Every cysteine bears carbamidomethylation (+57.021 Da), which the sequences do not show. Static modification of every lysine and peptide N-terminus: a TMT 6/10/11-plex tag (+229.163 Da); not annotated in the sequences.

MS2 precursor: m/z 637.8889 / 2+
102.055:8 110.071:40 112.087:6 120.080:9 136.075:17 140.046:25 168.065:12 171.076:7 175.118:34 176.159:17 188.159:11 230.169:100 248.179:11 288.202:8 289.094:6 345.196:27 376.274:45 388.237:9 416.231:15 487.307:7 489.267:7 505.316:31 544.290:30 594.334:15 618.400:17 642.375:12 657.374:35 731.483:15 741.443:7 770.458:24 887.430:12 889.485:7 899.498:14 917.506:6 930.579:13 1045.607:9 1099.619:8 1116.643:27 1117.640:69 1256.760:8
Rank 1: DAQLIEK
Posterior probability: 0.99
Modifications: only the fixed ones | Elemental formula: C51[13C]8H101N11[15N]2O17 | Error: -1.2 ppm | Intensity explained: 50% | Species: Nematostella vectensis | Residues whose order the peaks leave open: none
Marked peaks: 376.274 [y1+], 505.316 [y2+], 618.400 [y3+], 731.483 [y4+], 930.579 [y6+], 345.196 [b1+], 416.231 [b2+], 544.290 [b3+], 657.374 [b4+], 770.458 [b5+], 899.498 [b6+], 487.307 [y2-H2O+], 388.237 [a2+], 102.055 [imm E], 230.169 [tag ion]

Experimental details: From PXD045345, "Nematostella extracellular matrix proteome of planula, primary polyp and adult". Source species: Nematostella vectensis. Sample details: material: decellularized mesoglea (extracellular matrix). enzyme=trypsin. Data acquired on Q Exactive.